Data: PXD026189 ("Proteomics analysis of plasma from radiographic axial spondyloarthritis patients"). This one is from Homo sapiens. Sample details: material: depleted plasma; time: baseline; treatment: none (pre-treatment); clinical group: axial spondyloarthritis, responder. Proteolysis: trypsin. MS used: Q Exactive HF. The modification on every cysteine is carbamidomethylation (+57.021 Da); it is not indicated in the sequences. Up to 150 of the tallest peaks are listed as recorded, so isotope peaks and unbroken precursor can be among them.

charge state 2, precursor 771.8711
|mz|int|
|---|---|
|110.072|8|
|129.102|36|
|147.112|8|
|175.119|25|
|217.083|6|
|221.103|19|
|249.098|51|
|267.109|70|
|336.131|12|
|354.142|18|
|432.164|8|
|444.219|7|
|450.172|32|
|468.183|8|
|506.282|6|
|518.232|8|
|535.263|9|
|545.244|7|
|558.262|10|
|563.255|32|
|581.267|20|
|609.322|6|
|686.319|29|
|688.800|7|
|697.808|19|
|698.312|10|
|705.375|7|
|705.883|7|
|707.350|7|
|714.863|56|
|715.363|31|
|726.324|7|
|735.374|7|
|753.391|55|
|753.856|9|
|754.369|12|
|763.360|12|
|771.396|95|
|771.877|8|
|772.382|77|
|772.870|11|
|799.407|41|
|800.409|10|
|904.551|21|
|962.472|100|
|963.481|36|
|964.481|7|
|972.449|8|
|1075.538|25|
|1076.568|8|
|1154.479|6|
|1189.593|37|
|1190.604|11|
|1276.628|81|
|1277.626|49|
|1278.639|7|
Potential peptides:
- EHSNIYLQNGPDR - high
Formula: C65H99N21O23; Theoretical neutral mass: 1541.7223 Da; Error: +3.5 ppm; Explained intensity: 57%; Backbone bonds with an ion: 10 of 12; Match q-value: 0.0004; Measured neutral mass: 1541.728 Da; Order not fixed by the main ion series: G10-D12
What each peak is: 962.472 is y8 | 1276.628 is y11 | 267.109 is b2 | 249.098 is b2-H2O | 1277.626 is y11 M+1 | 799.407 is y7 | 1189.593 is y10 | 963.481 is y8 M+1 | 450.172 is b4-H2O | 563.255 is b5-H2O | 686.319 is y6 | 1075.538 is y9 | 175.119 is y1 | 581.267 is b5 | 354.142 is b3 | 763.360 is parent-NH3(2+) | 336.131 is b3-H2O | 1190.604 is y10 M+1 | 558.262 is y5 | 800.409 is y7 M+1 | 110.072 is imm(H) | 468.183 is b4 | 444.219 is y4 | 726.324 is b6-H2O | 964.481 is y8 M+2 | 1278.639 is y11 M+2 | 707.350 is y12(2+)